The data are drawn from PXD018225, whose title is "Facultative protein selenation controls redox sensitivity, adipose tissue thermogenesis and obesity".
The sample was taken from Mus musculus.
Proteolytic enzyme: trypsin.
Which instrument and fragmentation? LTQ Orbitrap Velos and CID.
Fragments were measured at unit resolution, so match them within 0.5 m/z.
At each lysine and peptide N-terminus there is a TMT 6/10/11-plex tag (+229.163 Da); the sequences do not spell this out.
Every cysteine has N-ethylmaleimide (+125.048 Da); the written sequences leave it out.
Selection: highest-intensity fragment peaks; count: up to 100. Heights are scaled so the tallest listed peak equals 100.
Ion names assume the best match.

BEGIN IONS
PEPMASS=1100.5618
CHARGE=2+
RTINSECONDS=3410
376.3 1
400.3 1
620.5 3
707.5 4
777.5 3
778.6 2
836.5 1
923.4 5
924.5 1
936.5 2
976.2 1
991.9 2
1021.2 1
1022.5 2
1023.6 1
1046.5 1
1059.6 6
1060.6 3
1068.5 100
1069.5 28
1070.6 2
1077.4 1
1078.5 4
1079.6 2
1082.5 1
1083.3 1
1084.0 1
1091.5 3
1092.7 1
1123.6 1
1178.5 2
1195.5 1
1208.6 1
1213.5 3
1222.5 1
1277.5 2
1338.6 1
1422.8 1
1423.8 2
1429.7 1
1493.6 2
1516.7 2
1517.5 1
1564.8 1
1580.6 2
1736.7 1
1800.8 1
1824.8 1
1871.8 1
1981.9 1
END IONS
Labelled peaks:
- 620.5: y3
- 707.5: y4
- 923.4: y6
- 1022.5: y7
- 1178.5: b8
- 1277.5: b9
- 1493.6: b11
- 1580.6: b12
- 1824.8: b14
- 1091.5: parent-H2O++
- 924.5: y6 isotope
- 1023.6: y7 isotope
Peptide call: GISCM[+15.9949]NTTVSESPFK
Probability correct: 99%
Close rivals: none found
Elemental formula: C89[13C]8H156N20[15N]2O31S2
Theoretical neutral mass: 2199.0957 Da
Mass error: +6.0 ppm
Explained intensity: 14%
Bond coverage: 5 of 14
Protein match: Inorganic pyrophosphatase (Ppa1, Q9D819)
Protein's organism: Mus musculus
Observed mass: 2199.109 Da